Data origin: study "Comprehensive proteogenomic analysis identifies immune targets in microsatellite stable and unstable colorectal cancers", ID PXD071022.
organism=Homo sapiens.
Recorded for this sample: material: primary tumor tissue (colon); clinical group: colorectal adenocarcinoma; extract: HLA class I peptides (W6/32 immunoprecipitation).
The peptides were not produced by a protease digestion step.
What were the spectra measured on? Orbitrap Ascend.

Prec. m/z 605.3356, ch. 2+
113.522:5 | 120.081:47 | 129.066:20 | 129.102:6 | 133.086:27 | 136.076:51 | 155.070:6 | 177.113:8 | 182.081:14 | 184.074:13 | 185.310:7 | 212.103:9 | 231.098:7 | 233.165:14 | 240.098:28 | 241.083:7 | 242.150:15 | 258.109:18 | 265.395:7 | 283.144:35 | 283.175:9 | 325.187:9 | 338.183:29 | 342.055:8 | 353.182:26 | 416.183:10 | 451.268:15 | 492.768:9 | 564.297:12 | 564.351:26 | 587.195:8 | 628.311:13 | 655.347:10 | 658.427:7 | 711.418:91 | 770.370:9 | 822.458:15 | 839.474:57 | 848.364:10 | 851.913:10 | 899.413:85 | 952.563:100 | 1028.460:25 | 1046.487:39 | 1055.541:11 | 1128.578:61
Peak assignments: 182.081 (y_1), 338.183 (y_2), 451.268 (y_3), 564.351 (y_4), 711.418 (y_5), 839.474 (y_6), 952.563 (y_7), 258.109 (b_2), 822.458 (y_6-NH3), 240.098 (b_2-H2O), 241.083 (b_2-NH3), 353.182 (b_3-H2O), 628.311 (b_5-H2O), 242.150 (int(QL)), 120.081 (F immonium), 136.076 (Y immonium)
Candidate peptides:
  EQLQFLIRY | confident
Modified residues: none | Elemental formula: C57H88N14O15 | Share of listed intensity explained: 53% | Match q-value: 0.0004 | Protein: Phosphatidate cytidylyltransferase 1 (CDS1, Q92903) | Position in protein: 174-182 | Taxon: Homo sapiens